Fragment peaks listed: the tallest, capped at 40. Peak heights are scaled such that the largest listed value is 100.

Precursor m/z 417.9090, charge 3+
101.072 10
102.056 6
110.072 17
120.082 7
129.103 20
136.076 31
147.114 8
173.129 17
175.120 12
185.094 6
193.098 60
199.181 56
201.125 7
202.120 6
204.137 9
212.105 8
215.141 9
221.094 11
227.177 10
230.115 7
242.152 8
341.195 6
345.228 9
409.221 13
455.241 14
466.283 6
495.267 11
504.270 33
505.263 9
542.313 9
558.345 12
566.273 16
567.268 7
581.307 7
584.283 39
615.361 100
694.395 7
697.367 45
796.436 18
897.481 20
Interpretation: LIQTVIENGHK (confident, 99%)
Calculated mass: 1250.6983 Da | Mass error: +5.5 ppm | Matched intensity: 53% | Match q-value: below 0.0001 | From protein: Phosphoenolpyruvate-protein phosphotransferase (DEACI_0757, A0A8S0XV93) | Protein positions: 479-489 | Species: Acididesulfobacillus acetoxydans | Order not fixed by the main ion series: G9-H10
Peak identities:
y1 147.114
y3 341.195
y4 455.241
y5 584.283
y6 697.367
y7 796.436
y8 897.481
b2 227.177
y1-H2O 129.103
y5-H2O 566.273
y9-H2O 2+ 504.270
a2 199.181
TV-CO internal 173.129
TV internal 201.125
QT-CO internal 202.120
QT-H2O internal 212.105
QT internal 230.115
IQ internal 242.152
imm Q 101.072
imm E 102.056
imm H 110.072

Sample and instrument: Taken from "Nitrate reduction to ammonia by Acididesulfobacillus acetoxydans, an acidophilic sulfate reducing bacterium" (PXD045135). Biological source: Acididesulfobacillus acetoxydans. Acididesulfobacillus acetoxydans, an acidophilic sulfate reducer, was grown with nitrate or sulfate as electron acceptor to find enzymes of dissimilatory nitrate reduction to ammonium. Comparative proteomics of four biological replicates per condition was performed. The sample: strain: DSM 29876; material: cells; medium: anoxic basal medium with glycerol and yeast extract; time: mid-exponential phase; treatment: nitrate as electron acceptor (20 mM nitrate). Proteins were proteolysed with trypsin. Which instrument and fragmentation? Orbitrap Exploris 480 and HCD.